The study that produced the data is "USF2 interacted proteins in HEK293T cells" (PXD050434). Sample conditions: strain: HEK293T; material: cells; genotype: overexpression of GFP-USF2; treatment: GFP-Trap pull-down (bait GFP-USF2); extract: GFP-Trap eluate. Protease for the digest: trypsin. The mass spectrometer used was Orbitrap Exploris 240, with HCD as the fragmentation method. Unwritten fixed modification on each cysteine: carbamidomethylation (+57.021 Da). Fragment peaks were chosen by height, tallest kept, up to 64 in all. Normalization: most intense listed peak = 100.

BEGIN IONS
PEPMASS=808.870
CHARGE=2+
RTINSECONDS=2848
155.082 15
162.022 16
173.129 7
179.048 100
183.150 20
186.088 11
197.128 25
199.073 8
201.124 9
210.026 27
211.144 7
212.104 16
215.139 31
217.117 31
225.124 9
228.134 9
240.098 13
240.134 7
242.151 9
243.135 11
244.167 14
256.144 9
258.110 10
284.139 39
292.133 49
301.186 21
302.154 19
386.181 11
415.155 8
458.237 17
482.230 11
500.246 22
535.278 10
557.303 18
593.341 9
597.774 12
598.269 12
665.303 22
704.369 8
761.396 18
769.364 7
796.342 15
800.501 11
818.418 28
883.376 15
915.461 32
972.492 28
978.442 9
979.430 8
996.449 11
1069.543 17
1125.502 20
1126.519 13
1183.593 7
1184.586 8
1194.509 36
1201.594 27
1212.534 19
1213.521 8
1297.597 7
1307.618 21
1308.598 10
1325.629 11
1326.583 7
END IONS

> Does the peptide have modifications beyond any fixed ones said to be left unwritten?
No, there is none to report.

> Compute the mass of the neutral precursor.
Subtract 1.00728 from the m/z and multiply the result by 2: 1615.725 Da.

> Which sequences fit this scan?
NNDALHMSLESLIC - 0.99

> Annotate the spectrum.
179.048 is y1 | 292.133 is y2 | 415.155 is b4 | 665.303 is b6 | 796.342 is b7 | 883.376 is b8 | 978.442 is b9-H2O | 979.430 is b9-NH3 | 996.449 is b9 | 1125.502 is b10 | 1184.586 is y10-H2O | 1212.534 is b11 | 1307.618 is b12-H2O | 1308.598 is b12-NH3 | 1325.629 is b12